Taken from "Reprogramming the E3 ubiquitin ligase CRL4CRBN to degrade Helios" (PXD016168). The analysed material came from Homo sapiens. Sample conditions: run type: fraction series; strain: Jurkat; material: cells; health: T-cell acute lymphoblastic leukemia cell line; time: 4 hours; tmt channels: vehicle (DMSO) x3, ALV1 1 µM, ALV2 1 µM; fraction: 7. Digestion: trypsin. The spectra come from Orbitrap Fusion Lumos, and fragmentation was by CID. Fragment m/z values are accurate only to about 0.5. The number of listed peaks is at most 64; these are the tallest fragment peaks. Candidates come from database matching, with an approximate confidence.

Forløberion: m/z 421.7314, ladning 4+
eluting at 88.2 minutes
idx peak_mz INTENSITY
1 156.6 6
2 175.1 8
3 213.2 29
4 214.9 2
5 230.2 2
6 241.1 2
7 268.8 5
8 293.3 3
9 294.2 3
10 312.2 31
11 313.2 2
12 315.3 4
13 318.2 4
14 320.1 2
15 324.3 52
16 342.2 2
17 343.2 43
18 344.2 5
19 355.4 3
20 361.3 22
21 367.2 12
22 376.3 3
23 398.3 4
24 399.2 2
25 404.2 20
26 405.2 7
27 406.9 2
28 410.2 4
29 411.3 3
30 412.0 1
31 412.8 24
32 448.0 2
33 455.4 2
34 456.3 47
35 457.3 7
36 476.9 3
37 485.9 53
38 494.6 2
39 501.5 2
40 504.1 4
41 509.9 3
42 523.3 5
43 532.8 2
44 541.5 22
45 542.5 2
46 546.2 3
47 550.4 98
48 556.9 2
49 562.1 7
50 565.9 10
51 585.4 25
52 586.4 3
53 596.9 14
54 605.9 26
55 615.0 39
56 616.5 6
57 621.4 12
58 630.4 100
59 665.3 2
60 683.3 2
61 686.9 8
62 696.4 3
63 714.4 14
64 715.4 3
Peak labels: b8++ (630.4) | y8++ (550.4) | y7++ (485.9) | y7+++ (324.3) | b2 (456.3) | b1 (343.2) | y9++ (615.0) | y2 (312.2) | y3++ (213.2) | y9-H2O++ (605.9) | b3 (585.4) | y8-H2O++ (541.5) | b4 (714.4) | b8-H2O++ (621.4) | y8+++ (367.2) | b7++ (565.9) | b9++ (686.9) | y1 (175.1) | b2 13C (457.3) | a1 (315.3) | b4 13C (715.4) | y2-H2O (294.2) | b4-H2O (696.4) | b3 13C (586.4) | y5-H2O (665.3) | y5 (683.3)
Sequence: [TMT6plex]-ILEEMREEIHR [0.99]
Mods: a TMT 6/10/11-plex tag on the N-terminus | Chemical formula: C69[13C]4H123N20[15N]O22S | Precursor mass error: -0.7 ppm | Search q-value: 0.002 | Protein's organism: Homo sapiens | Neutral mass: 1682.896 Da | Order not shown by the fragments: M5-R6